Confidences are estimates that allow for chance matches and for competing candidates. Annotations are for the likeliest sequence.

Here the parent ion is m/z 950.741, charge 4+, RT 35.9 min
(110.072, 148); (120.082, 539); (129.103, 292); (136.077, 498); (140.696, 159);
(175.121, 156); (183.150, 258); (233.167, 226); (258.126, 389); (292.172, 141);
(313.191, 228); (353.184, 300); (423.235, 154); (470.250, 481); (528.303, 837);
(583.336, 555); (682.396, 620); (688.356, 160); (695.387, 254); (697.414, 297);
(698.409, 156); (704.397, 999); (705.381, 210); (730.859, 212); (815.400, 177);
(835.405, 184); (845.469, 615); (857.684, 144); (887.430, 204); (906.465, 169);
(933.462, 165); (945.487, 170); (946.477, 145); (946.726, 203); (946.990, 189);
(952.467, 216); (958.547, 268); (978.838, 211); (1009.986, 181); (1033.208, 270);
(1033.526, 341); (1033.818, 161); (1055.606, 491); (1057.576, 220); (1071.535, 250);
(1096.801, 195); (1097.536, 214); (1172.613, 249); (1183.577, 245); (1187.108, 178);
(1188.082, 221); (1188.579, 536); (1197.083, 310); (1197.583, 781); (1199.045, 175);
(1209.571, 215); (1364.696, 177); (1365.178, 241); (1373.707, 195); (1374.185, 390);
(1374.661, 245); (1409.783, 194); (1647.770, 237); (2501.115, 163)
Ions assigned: 110.072 (imm. H), 120.082 (imm. F), 136.077 (imm. Y), 175.121 (y1), 233.167 (a2), 292.172 (y5++), 313.191 (internal PSK), 353.184 (internal PPGT), 423.235 (y7++), 470.250 (y4), 528.303 (y9++), 583.336 (y5), 682.396 (y6), 688.356 (b6), 695.387 (y13-H2O++), 704.397 (y13++), 845.469 (y7), 946.477 (prec-NH3++++), 946.726 (prec-NH3++++ isotope), 958.547 (y8), 1055.606 (y9), 1188.082 (b21-H2O++), 1188.579 (b21-NH3++), 1197.083 (b21++), 1197.583 (b21++ isotope)
Candidate peptides:
* FLDPSKPGEGYPFDYLQHTSLPPGTPLYVIHASR: fairly confident, 90%
Mods: none; Molecular formula: C178H259N43O50; Intensity explained: 54%; Bonds covered: 9 of 33; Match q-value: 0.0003; Order not shown by the fragments: F1-K6, P7-L21, P22-T25, H31-S33

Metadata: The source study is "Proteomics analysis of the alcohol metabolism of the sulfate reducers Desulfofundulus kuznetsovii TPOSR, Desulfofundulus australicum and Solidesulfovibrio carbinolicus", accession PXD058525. The peptides come from proteins digested with trypsin. Data were collected with HCD fragmentation on Orbitrap Exploris 480.